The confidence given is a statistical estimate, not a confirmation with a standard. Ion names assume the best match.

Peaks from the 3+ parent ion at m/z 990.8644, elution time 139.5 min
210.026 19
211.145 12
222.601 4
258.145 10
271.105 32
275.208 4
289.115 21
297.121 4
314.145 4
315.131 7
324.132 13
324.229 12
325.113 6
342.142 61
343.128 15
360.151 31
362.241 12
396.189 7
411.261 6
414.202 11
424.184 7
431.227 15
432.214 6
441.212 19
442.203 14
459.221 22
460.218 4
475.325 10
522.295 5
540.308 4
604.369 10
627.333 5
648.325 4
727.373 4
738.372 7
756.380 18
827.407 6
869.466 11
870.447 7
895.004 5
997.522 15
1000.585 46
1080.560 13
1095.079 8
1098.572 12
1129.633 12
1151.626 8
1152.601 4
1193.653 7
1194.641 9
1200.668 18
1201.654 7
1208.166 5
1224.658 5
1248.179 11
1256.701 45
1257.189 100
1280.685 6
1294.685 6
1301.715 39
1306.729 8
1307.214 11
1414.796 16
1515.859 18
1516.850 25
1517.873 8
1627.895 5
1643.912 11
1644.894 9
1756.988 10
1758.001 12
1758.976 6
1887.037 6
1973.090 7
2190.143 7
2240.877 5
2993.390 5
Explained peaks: 275.21 is y2; 362.24 is y3; 475.33 is y4; 604.37 is y5; 1000.59 is y8; 1129.63 is y9; 1200.67 is y10; 1301.72 is y11; 1414.80 is y12; 1515.86 is y13; 1643.91 is y14; 1756.99 is y15; 1973.09 is y17; 1095.08 is y19++; 1151.63 is y20++; 1208.17 is y21++; 1256.70 is y22++; 289.12 is b3; 360.15 is b4; 459.22 is b5; 869.47 is b9; 1248.18 is y22-NH3++; 271.11 is b3-H2O; 342.14 is b4-H2O; 343.13 is b4-NH3; 441.21 is b5-H2O; 431.23 is a5; 211.15 is internal PI; 258.15 is internal SAV; 324.23 is internal PII; 411.26 is internal PIIS; 540.31 is internal PIISE; 627.33 is internal PIISES; 1516.85 is y13 M+1; 1758.00 is y15 M+1
Proposed sequence: SNSAVPIISESELQTITAEPWLEISKK
P(correct): 0.99
Molecular formula: C132H216N32O45
Calculated monoisotopic mass: 2969.5597 Da
Precursor mass error: +3.9 ppm
Share of listed intensity explained: 59%
Cleavages seen: 20 of 26
Measured neutral mass: 2969.571 Da
Residues whose order the peaks leave open: S1-S3, S11-E12, P20-L22

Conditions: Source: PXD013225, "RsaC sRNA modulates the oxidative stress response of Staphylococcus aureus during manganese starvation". organism=Staphylococcus aureus. Conditions of this sample: material: cytoplasmic proteins; method: label-free nanoLC-MS/MS. Digestion protease: trypsin.